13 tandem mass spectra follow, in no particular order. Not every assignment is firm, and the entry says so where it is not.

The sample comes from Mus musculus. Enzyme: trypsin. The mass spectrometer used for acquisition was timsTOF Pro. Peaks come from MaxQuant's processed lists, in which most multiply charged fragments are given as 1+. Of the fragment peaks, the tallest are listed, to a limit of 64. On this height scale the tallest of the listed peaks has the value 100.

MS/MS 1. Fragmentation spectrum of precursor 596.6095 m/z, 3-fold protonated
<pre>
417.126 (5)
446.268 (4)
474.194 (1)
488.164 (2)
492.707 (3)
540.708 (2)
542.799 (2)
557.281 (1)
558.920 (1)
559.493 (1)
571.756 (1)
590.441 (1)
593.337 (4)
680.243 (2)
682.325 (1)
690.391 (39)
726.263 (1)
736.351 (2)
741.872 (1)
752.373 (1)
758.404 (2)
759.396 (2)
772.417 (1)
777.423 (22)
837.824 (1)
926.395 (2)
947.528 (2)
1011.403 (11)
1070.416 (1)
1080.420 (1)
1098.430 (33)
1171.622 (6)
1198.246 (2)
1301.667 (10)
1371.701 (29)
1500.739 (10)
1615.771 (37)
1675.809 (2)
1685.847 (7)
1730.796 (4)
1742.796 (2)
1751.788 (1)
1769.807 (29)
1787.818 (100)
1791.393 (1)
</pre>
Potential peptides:
#1 GDDEAESHGLSPFGK(+86.04)R (0.90)
PTMs: hydroxyisobutyrylation on K15; Elemental formula: C75H114N22O29; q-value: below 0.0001
Explained peaks:
<pre>
417.126 (5) <b4>
446.268 (4) <y3>
474.194 (1) <?>
488.164 (2) <b5>
492.707 (3) <?>
540.708 (2) <b11-H2O++>
542.799 (2) <y9++>
557.281 (1) <?>
558.920 (1) <?>
559.493 (1) <?>
571.756 (1) <?>
590.441 (1) <?>
593.337 (4) <y4>
680.243 (2) <?>
682.325 (1) <?>
690.391 (39) <y5>
726.263 (1) <?>
736.351 (2) <?>
741.872 (1) <y13-H2O++>
752.373 (1) <?>
758.404 (2) <?>
759.396 (2) <?>
772.417 (1) <?>
777.423 (22) <y6>
837.824 (1) <?>
926.395 (2) <?>
947.528 (2) <y8>
1011.403 (11) <b10>
1070.416 (1) <?>
1080.420 (1) <b11-H2O>
1098.430 (33) <b11>
1171.622 (6) <y10>
1198.246 (2) <?>
1301.667 (10) <?>
1371.701 (29) <y12>
1500.739 (10) <y13>
1615.771 (37) <y14>
1675.809 (2) <?>
1685.847 (7) <?>
1730.796 (4) <y15>
1742.796 (2) <?>
1751.788 (1) <?>
1769.807 (29) <?>
1787.818 (100) <prec>
1791.393 (1) <?>
</pre>

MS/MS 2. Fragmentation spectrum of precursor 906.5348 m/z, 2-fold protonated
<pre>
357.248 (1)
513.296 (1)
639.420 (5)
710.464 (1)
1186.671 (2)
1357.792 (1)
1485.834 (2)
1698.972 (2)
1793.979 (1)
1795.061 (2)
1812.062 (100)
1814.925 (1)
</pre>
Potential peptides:
#1 LTIQGLK(+86.04)DFAPGKPLK (0.40)
#2 something unlisted (0.60)
Explained peaks:
<pre>
357.248 (1) <y3>
513.296 (1) <b5>
639.420 (5) <y6>
710.464 (1) <y7>
1186.671 (2) <y10>
1357.792 (1) <?>
1485.834 (2) <?>
1698.972 (2) <y15>
1793.979 (1) <?>
1795.061 (2) <?>
1812.062 (100) <prec>
1814.925 (1) <?>
</pre>

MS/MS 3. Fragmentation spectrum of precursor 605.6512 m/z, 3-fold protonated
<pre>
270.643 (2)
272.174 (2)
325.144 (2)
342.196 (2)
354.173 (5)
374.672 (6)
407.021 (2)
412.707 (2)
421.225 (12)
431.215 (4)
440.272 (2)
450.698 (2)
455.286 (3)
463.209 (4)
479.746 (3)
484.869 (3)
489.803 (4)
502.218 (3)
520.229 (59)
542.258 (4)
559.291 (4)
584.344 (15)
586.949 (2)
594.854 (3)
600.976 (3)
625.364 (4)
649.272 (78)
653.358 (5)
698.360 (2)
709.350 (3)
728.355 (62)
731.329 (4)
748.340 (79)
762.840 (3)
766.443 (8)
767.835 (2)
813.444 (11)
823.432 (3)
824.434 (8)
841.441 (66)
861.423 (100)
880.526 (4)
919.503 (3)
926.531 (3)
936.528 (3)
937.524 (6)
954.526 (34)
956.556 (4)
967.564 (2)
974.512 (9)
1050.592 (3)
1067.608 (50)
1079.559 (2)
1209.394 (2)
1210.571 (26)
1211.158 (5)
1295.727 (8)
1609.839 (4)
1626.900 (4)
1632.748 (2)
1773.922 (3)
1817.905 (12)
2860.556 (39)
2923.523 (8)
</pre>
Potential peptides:
#1 TSPQQK(+58.01)LIIVEGC(+57.02)QR (0.75)
#2 something unlisted (0.25)
Explained peaks:
<pre>
270.643 (2) <?>
272.174 (2) <?>
325.144 (2) <y5++>
342.196 (2) <?>
354.173 (5) <?>
374.672 (6) <y6++>
407.021 (2) <?>
412.707 (2) <b7-NH3++>
421.225 (12) <b7++>
431.215 (4) <y7++>
440.272 (2) <?>
450.698 (2) <?>
455.286 (3) <int. IIVE>
463.209 (4) <y3>
479.746 (3) <?>
484.869 (3) <?>
489.803 (4) <?>
502.218 (3) <y4-H2O>
520.229 (59) <y4>
542.258 (4) <b5>
559.291 (4) <?>
584.344 (15) <?>
586.949 (2) <?>
594.854 (3) <?>
600.976 (3) <?>
625.364 (4) <?>
649.272 (78) <y5>
653.358 (5) <int. PQQK(+58.01)L>
698.360 (2) <?>
709.350 (3) <?>
728.355 (62) <b6>
731.329 (4) <?>
748.340 (79) <y6>
762.840 (3) <?>
766.443 (8) <int. PQQK(+58.01)LI>
767.835 (2) <?>
813.444 (11) <a7>
823.432 (3) <b7-H2O>
824.434 (8) <?>
841.441 (66) <b7>
861.423 (100) <y7>
880.526 (4) <?>
919.503 (3) <?>
926.531 (3) <a8>
936.528 (3) <?>
937.524 (6) <?>
954.526 (34) <b8>
956.556 (4) <?>
967.564 (2) <?>
974.512 (9) <y8>
1050.592 (3) <b9-NH3>
1067.608 (50) <b9>
1079.559 (2) <?>
1209.394 (2) <?>
1210.571 (26) <?>
1211.158 (5) <?>
1295.727 (8) <b11>
1609.839 (4) <y13-NH3>
1626.900 (4) <?>
1632.748 (2) <?>
1773.922 (3) <?>
1817.905 (12) <?>
2860.556 (39) <?>
2923.523 (8) <?>
</pre>

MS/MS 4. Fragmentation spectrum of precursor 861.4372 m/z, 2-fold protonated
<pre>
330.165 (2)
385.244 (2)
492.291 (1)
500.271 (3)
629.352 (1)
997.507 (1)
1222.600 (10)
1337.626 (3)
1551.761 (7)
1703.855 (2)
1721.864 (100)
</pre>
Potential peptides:
#1 GIK(+86.04)DPEGYFHFIGR (0.40)
#2 something unlisted (0.60)
Explained peaks:
<pre>
330.165 (2) <?>
385.244 (2) <b3>
492.291 (1) <y4>
500.271 (3) <b4>
629.352 (1) <y5>
997.507 (1) <?>
1222.600 (10) <y10>
1337.626 (3) <y11>
1551.761 (7) <y12>
1703.855 (2) <?>
1721.864 (100) <prec>
</pre>

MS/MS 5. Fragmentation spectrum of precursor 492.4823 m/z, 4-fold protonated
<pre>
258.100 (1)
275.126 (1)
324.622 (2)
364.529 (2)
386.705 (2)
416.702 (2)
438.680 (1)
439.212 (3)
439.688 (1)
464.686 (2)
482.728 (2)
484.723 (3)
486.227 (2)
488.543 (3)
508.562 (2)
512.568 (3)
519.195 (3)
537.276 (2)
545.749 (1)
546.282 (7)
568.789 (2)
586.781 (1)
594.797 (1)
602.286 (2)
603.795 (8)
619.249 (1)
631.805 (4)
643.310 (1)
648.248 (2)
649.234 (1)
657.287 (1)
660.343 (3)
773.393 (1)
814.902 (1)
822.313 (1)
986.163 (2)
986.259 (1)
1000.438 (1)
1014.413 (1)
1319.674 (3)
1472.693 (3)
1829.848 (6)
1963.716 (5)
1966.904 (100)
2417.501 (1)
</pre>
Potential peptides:
#1 HHEDEIDHHSK(+56.03)EIER (0.85)
#2 something unlisted (0.15)
PTMs: propionylation on K11; Elemental formula: C82H123N27O30; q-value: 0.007
Explained peaks:
<pre>
258.100 (1) <?>
275.126 (1) <b2>
324.622 (2) <b5++>
364.529 (2) <y8+++>
386.705 (2) <?>
416.702 (2) <?>
438.680 (1) <b7++>
439.212 (3) <?>
439.688 (1) <?>
464.686 (2) <?>
482.728 (2) <?>
484.723 (3) <?>
486.227 (2) <?>
488.543 (3) <?>
508.562 (2) <?>
512.568 (3) <?>
519.195 (3) <b4>
537.276 (2) <y8-H2O++>
545.749 (1) <?>
546.282 (7) <y4>
568.789 (2) <?>
586.781 (1) <?>
594.797 (1) <y9-H2O++>
602.286 (2) <?>
603.795 (8) <y9++>
619.249 (1) <b10++>
631.805 (4) <?>
643.310 (1) <?>
648.248 (2) <b5>
649.234 (1) <?>
657.287 (1) <?>
660.343 (3) <y10++>
773.393 (1) <?>
814.902 (1) <?>
822.313 (1) <?>
986.163 (2) <?>
986.259 (1) <?>
1000.438 (1) <?>
1014.413 (1) <?>
1319.674 (3) <y10>
1472.693 (3) <?>
1829.848 (6) <y14>
1963.716 (5) <?>
1966.904 (100) <prec>
2417.501 (1) <?>
</pre>

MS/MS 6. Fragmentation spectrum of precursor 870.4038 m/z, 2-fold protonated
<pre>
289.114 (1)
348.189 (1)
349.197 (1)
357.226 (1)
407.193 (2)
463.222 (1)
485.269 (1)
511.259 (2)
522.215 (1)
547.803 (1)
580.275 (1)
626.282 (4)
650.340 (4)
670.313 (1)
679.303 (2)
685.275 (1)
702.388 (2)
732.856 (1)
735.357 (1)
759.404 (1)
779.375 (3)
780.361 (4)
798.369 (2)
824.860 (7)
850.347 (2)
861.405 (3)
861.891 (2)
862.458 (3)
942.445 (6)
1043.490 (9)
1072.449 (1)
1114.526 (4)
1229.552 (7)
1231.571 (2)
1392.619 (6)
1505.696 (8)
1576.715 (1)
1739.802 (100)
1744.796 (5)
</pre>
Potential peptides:
#1 YALYDATYETK(+58.01)ESK (0.65)
#2 YALYDATYETKESK(+58.01) (0.05)
#3 something unlisted (0.30)
Explained peaks (first sequence):
<pre>
289.114 (1) <?>
348.189 (1) <b3>
349.197 (1) <?>
357.226 (1) <?>
407.193 (2) <?>
463.222 (1) <?>
485.269 (1) <?>
511.259 (2) <b4>
522.215 (1) <?>
547.803 (1) <?>
580.275 (1) <?>
626.282 (4) <b5>
650.340 (4) <y5>
670.313 (1) <?>
679.303 (2) <b6-H2O>
685.275 (1) <?>
702.388 (2) <?>
732.856 (1) <?>
735.357 (1) <?>
759.404 (1) <?>
779.375 (3) <y6>
780.361 (4) <b7-H2O>
798.369 (2) <b7>
824.860 (7) <?>
850.347 (2) <?>
861.405 (3) <prec-H2O++>
861.891 (2) <prec-NH3++>
862.458 (3) <?>
942.445 (6) <y7>
1043.490 (9) <y8>
1072.449 (1) <b9-H2O>
1114.526 (4) <y9>
1229.552 (7) <y10>
1231.571 (2) <?>
1392.619 (6) <y11>
1505.696 (8) <y12>
1576.715 (1) <y13>
1739.802 (100) <prec>
1744.796 (5) <?>
</pre>

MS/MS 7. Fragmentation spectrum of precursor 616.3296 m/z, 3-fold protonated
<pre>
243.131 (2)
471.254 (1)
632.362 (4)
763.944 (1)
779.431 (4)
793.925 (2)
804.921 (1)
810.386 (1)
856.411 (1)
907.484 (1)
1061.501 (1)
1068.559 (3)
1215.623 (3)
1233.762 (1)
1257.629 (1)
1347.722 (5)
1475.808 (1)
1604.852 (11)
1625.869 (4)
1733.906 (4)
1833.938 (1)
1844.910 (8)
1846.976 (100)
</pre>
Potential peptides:
#1 LEEKPEK(+86.04)QFSVDALK (0.85)
#2 something unlisted (0.15)
PTMs: hydroxyisobutyrylation on K7; Elemental formula: C83H135N19O28; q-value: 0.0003
Explained peaks:
<pre>
243.131 (2) <b2>
471.254 (1) <?>
632.362 (4) <y6>
763.944 (1) <?>
779.431 (4) <y7>
793.925 (2) <y13-H2O++>
804.921 (1) <?>
810.386 (1) <?>
856.411 (1) <?>
907.484 (1) <y8>
1061.501 (1) <?>
1068.559 (3) <b8>
1215.623 (3) <b9>
1233.762 (1) <?>
1257.629 (1) <?>
1347.722 (5) <y11>
1475.808 (1) <y12>
1604.852 (11) <y13>
1625.869 (4) <?>
1733.906 (4) <y14>
1833.938 (1) <?>
1844.910 (8) <?>
1846.976 (100) <prec>
</pre>

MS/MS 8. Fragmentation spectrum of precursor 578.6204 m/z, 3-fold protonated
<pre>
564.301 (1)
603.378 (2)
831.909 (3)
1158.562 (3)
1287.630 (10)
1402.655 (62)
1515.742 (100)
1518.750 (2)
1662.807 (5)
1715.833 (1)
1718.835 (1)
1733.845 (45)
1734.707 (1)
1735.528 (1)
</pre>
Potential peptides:
#1 AFIDC(+57.02)C(+57.02)NHITK(+86.04)LR (0.85)
#2 something unlisted (0.15)
PTMs: carbamidomethylation on C5, carbamidomethylation on C6 and hydroxyisobutyrylation on K11; Elemental formula: C74H120N22O22S2; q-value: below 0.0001
Explained peaks:
<pre>
564.301 (1) <y8++>
603.378 (2) <y4>
831.909 (3) <y12++>
1158.562 (3) <?>
1287.630 (10) <y9>
1402.655 (62) <y10>
1515.742 (100) <y11>
1518.750 (2) <?>
1662.807 (5) <y12>
1715.833 (1) <?>
1718.835 (1) <?>
1733.845 (45) <prec>
1734.707 (1) <?>
1735.528 (1) <?>
</pre>

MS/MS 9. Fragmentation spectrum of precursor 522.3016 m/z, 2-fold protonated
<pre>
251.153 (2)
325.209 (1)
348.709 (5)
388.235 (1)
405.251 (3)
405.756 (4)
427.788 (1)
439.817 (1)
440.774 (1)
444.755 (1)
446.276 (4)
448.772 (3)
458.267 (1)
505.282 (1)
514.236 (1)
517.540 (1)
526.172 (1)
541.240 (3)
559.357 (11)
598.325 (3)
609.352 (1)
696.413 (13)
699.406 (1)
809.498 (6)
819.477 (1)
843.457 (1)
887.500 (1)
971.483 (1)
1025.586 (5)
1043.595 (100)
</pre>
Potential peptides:
#1 FSLHLK(+86.04)GR (0.85)
#2 something unlisted (0.15)
PTMs: hydroxyisobutyrylation on K6; Elemental formula: C48H78N14O12; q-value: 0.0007
Explained peaks:
<pre>
251.153 (2) <?>
325.209 (1) <?>
348.709 (5) <y5++>
388.235 (1) <?>
405.251 (3) <y6++>
405.756 (4) <?>
427.788 (1) <?>
439.817 (1) <?>
440.774 (1) <?>
444.755 (1) <?>
446.276 (4) <y3>
448.772 (3) <y7++>
458.267 (1) <?>
505.282 (1) <?>
514.236 (1) <?>
517.540 (1) <?>
526.172 (1) <?>
541.240 (3) <?>
559.357 (11) <y4>
598.325 (3) <b5>
609.352 (1) <?>
696.413 (13) <y5>
699.406 (1) <?>
809.498 (6) <y6>
819.477 (1) <?>
843.457 (1) <?>
887.500 (1) <?>
971.483 (1) <?>
1025.586 (5) <?>
1043.595 (100) <prec>
</pre>

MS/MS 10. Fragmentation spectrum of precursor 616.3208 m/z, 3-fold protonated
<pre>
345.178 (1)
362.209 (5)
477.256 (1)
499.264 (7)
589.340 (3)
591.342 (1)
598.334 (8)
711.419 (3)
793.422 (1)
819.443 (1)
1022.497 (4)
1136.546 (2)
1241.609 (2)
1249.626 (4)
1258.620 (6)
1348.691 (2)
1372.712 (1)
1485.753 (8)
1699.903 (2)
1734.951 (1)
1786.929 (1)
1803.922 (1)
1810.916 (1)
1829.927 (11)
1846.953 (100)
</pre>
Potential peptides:
#1 FK(+86.04)NIFGNDNIVGTHGK (0.35)
#2 something unlisted (0.65)
Explained peaks:
<pre>
345.178 (1) <b2-NH3>
362.209 (5) <b2>
477.256 (1) <?>
499.264 (7) <y5>
589.340 (3) <b4>
591.342 (1) <?>
598.334 (8) <y6>
711.419 (3) <y7>
793.422 (1) <b6>
819.443 (1) <?>
1022.497 (4) <b8>
1136.546 (2) <b9>
1241.609 (2) <?>
1249.626 (4) <b10>
1258.620 (6) <y12>
1348.691 (2) <b11>
1372.712 (1) <?>
1485.753 (8) <y14>
1699.903 (2) <?>
1734.951 (1) <?>
1786.929 (1) <?>
1803.922 (1) <?>
1810.916 (1) <?>
1829.927 (11) <?>
1846.953 (100) <prec>
</pre>

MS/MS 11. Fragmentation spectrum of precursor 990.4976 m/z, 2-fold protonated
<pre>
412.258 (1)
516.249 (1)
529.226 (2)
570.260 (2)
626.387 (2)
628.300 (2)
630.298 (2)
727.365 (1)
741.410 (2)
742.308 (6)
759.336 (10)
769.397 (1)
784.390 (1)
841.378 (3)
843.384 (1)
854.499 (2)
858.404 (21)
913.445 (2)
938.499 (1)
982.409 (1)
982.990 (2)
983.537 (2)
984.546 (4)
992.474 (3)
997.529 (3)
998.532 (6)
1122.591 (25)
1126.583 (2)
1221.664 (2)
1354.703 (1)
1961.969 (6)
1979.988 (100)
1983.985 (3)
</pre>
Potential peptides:
#1 VMVDANEVPIQK(+86.04)M(+15.99)FEK (0.40)
#2 something unlisted (0.60)
Explained peaks:
<pre>
412.258 (1) <?>
516.249 (1) <b5>
529.226 (2) <?>
570.260 (2) <y4>
626.387 (2) <?>
628.300 (2) <?>
630.298 (2) <b6>
727.365 (1) <?>
741.410 (2) <?>
742.308 (6) <b7-NH3>
759.336 (10) <b7>
769.397 (1) <?>
784.390 (1) <y5>
841.378 (3) <b8-NH3>
843.384 (1) <?>
854.499 (2) <?>
858.404 (21) <b8>
913.445 (2) <?>
938.499 (1) <?>
982.409 (1) <?>
982.990 (2) <?>
983.537 (2) <?>
984.546 (4) <?>
992.474 (3) <?>
997.529 (3) <?>
998.532 (6) <?>
1122.591 (25) <y8>
1126.583 (2) <?>
1221.664 (2) <y9>
1354.703 (1) <?>
1961.969 (6) <?>
1979.988 (100) <prec>
1983.985 (3) <?>
</pre>

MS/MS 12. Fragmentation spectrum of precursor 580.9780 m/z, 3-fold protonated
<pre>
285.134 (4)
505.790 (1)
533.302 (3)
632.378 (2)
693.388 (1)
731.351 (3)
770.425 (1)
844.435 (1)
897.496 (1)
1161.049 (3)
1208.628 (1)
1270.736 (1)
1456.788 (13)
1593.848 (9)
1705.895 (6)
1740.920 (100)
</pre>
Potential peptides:
#1 FHADFLLQHVK(+86.04)GSR (0.85)
#2 something unlisted (0.15)
PTMs: hydroxyisobutyrylation on K11; Elemental formula: C80H121N23O21; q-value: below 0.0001
Explained peaks:
<pre>
285.134 (4) <b2>
505.790 (1) <y8++>
533.302 (3) <y4>
632.378 (2) <y5>
693.388 (1) <y11++>
731.351 (3) <b6>
770.425 (1) <?>
844.435 (1) <b7>
897.496 (1) <y7>
1161.049 (3) <?>
1208.628 (1) <b10>
1270.736 (1) <y10>
1456.788 (13) <y12>
1593.848 (9) <y13>
1705.895 (6) <?>
1740.920 (100) <prec>
</pre>

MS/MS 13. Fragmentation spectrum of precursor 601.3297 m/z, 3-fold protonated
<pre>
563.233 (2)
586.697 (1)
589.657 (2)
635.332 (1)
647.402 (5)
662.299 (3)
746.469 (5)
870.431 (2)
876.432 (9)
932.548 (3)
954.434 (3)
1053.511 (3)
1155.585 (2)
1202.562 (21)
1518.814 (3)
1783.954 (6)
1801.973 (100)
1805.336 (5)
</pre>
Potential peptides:
#1 HKDSK(+86.04)STWVILHHK (0.20)
#2 HK(+86.04)DSKSTWVILHHK (0.15)
#3 something unlisted (0.65)
Explained peaks (first sequence):
<pre>
563.233 (2) <?>
586.697 (1) <?>
589.657 (2) <?>
635.332 (1) <?>
647.402 (5) <y5>
662.299 (3) <?>
746.469 (5) <y6>
870.431 (2) <b7>
876.432 (9) <?>
932.548 (3) <y7>
954.434 (3) <?>
1053.511 (3) <?>
1155.585 (2) <b9>
1202.562 (21) <?>
1518.814 (3) <b12>
1783.954 (6) <?>
1801.973 (100) <prec>
1805.336 (5) <?>
</pre>